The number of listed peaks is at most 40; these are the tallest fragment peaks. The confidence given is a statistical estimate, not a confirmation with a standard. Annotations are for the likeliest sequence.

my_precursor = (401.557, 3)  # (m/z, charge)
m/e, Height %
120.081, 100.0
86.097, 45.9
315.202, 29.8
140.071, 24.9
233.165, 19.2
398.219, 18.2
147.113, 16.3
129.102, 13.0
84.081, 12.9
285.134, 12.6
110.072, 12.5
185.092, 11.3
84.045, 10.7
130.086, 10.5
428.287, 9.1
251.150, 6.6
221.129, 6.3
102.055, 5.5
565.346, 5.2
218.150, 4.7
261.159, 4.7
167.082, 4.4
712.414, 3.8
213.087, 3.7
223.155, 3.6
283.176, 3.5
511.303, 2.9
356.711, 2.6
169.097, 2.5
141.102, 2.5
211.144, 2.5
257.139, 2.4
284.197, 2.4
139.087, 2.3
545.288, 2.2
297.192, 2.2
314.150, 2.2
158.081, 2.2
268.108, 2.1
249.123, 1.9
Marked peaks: imm E-18 (84.045), imm K-17 (84.081), imm L/I (86.097), a1 (102.055), imm H (110.072), imm F (120.081), y1-18 (129.102), y1-17 (130.086), int(PA-28) (141.102), y1 (147.113), int(PA) (169.097), int(IP) (211.144), b2-18 (213.087), y2 (218.150), int(TF-28) (221.129), int(HI-28) (223.155), int(FL-28) (233.165), int(TF) (249.123), int(HI) (251.150), int(FH-28) (257.139), int(FL) (261.159), y5^2+ (283.176), int(FH) (285.134), y3-18 (297.192), y3 (315.202), y6^2+ (356.711), int(LFH) (398.219), y4 (428.287), int(LFHI) (511.303), int(FLFH) (545.288), y5 (565.346), y6 (712.414)
Sequences that fit:
1) ETFLFHIPAK, probability 99%
Bond coverage: 6 of 9
Neutral mass: 1201.649 Da
Order not fixed by the main ion series: E1-L4

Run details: The proteins underwent trypsin digestion. The measurements were made on Q Exactive.